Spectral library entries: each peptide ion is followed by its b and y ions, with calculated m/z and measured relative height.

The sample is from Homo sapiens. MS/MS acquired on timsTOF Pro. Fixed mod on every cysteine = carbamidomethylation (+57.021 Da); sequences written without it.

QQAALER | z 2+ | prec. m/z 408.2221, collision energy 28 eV
```text
417.2456 59% (y3);
488.2827 100% (y4);
512.2827 58% (b5);
559.3198 72% (y5);
687.3784 58% (y6)
```

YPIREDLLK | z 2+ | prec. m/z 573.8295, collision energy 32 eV
```text
260.1969 49% (y2);
373.2809 35% (y3);
530.3085 32% (b4);
617.3505 41% (y5);
659.3511 27% (b5);
773.4516 29% (y6);
774.3781 100% (b6);
886.5356 40% (y7);
887.4622 31% (b7);
983.5884 33% (y8);
1000.5462 43% (b8)
```

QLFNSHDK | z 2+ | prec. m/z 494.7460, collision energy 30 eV
```text
242.1499 48% (b2);
262.1397 63% (y2);
399.1987 100% (y3);
486.2307 88% (y4);
747.3420 56% (y6)
```

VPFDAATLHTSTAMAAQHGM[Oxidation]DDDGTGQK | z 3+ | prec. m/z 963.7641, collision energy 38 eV
```text
332.1928 95% (y3);
459.2238 65% (b4);
530.2609 81% (b5);
601.2980 86% (b6);
621.3117 69% (b12^2);
702.3457 75% (b7);
815.4298 76% (b8);
952.4887 81% (b9);
969.4019 56% (y19^2);
1037.9313 57% (y20^2);
1039.3997 90% (y10);
1094.4733 81% (y21^2);
1200.5151 64% (b23^2);
1216.0343 100% (y24^2);
1273.5477 85% (y25^2);
1279.5498 78% (b25^2);
1347.0819 84% (y26^2)
```

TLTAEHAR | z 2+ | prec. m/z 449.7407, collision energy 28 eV
```text
383.2150 69% (y3);
512.2576 72% (y4);
583.2947 68% (y5);
684.3423 100% (y6);
797.4265 83% (y7)
```

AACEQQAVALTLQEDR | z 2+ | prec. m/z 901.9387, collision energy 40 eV
```text
419.1885 53% (y3);
432.1548 59% (b4);
547.2471 61% (y4);
560.2133 43% (b5);
660.3311 52% (y5);
688.2719 36% (b6);
759.3090 46% (b7);
761.3788 60% (y6);
858.3774 34% (b8);
874.4629 52% (y7);
929.4146 34% (b9);
945.5000 62% (y8);
1042.4987 46% (b10);
1044.5684 38% (y9);
1115.6055 96% (y10);
1243.6641 100% (y11);
1256.6304 48% (b12)
```

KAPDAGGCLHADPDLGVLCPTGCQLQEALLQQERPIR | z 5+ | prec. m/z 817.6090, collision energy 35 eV
```text
412.2191 69% (b4);
597.2720 53% (b12^2);
612.3646 60% (y10^2);
703.3119 50% (b14^2);
740.9152 55% (y12^2);
759.8539 49% (b15^2);
788.3646 48% (b16^2);
837.8989 71% (b17^2);
861.4865 48% (y14^2);
870.4138 16% (b9);
894.4409 53% (b18^2);
941.5018 33% (y15^2);
970.0125 26% (y16^2);
974.4562 49% (b19^2);
1020.5364 57% (y17^2);
1069.0627 100% (y18^2);
1073.5065 29% (b21^2);
1149.0781 36% (y19^2);
1205.6201 89% (y20^2)
```

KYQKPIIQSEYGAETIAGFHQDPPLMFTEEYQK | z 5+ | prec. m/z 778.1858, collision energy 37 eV
```text
420.2242 70% (b3);
438.2347 25% (y3);
472.7216 100% (y7^2);
500.3029 68% (b8^2);
548.3191 72% (b4);
567.2773 45% (y4);
608.3402 69% (b10^2);
645.3719 38% (b5);
689.8719 55% (b11^2);
691.8367 63% (y11^2);
696.3199 54% (y5);
718.3826 50% (b12^2);
753.9012 54% (b13^2);
758.4559 32% (b6);
797.3676 66% (y6);
818.4225 75% (b14^2);
868.9464 66% (b15^2);
871.5400 44% (b7);
881.9089 84% (y14^2);
944.4360 39% (y7);
989.5176 29% (b18^2);
999.5986 45% (b8);
1019.4724 75% (y17^2);
1075.4764 32% (y8);
1086.6306 66% (b9);
1126.5382 75% (y19^2);
1253.1240 38% (b22^2);
1255.0889 55% (y22^2);
1285.6133 31% (y10);
1382.6660 24% (y11)
```